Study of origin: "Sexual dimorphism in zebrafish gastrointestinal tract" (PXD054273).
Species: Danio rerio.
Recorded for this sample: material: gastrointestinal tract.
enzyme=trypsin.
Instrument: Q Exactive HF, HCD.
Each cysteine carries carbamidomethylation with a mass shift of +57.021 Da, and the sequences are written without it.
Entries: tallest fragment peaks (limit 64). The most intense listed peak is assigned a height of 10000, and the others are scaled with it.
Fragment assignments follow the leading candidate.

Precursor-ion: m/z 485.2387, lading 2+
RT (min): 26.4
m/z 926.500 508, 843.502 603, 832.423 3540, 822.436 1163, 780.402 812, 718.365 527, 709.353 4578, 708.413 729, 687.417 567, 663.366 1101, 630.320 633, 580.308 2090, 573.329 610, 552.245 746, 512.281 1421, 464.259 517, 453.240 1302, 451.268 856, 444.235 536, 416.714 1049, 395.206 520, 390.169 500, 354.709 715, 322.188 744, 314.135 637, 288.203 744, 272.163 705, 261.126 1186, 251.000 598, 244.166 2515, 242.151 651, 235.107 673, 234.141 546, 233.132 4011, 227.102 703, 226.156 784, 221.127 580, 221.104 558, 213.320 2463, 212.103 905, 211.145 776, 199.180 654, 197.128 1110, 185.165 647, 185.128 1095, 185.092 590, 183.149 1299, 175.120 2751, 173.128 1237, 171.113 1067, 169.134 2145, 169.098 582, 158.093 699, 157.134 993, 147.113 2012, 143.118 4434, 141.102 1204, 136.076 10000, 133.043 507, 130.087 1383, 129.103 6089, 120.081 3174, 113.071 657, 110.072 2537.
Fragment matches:
| m/z | ion |
|---|---|
| 175.120 | y_1 +R |
| 288.203 | y_2 +I |
| 451.268 | y_3 +Y |
| 580.308 | y_4 +E |
| 709.353 | y_5 +E |
| 822.436 | y_6 +L |
| 261.126 | b_2 +M[+15.9949]L |
| 390.169 | b_3 +E |
| 158.093 | y_1-NH3 |
| 197.128 | b_2-CH4SO |
| 233.132 | a_2 |
| 453.240 | precursor-CH4SO 2+ |
| 136.076 | imm. Y |
Best match: M[+15.9949]LEEYIR
Est. probability: 0.99
Formula: C42H68N10O14S | Calculated mass: 968.4637 Da | Intensity explained: 34% | Cleavages seen: 6 of 6 | Stretches of unproven order: none